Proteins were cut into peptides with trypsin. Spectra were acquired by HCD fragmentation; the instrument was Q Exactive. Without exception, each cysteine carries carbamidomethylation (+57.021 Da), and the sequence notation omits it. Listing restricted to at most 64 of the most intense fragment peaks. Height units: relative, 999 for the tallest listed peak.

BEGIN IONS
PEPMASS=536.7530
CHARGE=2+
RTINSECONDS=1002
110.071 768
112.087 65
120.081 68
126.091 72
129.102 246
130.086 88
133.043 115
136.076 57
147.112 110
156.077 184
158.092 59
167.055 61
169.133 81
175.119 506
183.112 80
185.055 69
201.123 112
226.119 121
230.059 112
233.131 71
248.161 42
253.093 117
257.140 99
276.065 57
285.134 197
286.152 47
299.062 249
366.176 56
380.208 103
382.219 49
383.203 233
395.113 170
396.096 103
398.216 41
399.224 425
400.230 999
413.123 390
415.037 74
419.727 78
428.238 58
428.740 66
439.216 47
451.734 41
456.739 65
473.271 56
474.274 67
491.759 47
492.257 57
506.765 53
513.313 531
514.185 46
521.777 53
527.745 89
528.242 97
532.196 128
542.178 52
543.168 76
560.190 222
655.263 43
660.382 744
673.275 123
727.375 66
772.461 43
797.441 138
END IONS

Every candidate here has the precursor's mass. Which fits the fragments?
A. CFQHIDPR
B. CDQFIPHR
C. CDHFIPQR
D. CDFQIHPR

C fits best. Match counts for b and y ions: 3 for A, 5 for B, 11 for C and 5 for D.

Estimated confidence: 0.99
Fragment ions:
110.071,immonium H
112.087,immonium R-NH3
120.081,immonium F
133.043,a1
158.092,y1-NH3
175.119,y1
226.119,internal-PQ
253.093,internal-DH
257.140,internal-HF-CO
276.065,b2
285.134,internal-HF
286.152,y2-NH3
382.219,y3-H2O
383.203,y3-NH3
395.113,b3-H2O
398.216,internal-HFI
399.224,y6 2+
400.230,y3
413.123,b3
456.739,y7 2+
513.313,y4
527.745,prec-H2O 2+
528.242,prec-NH3 2+
532.196,a4
542.178,b4-H2O
560.190,b4
655.263,b5-H2O
660.382,y5
673.275,b5
797.441,y6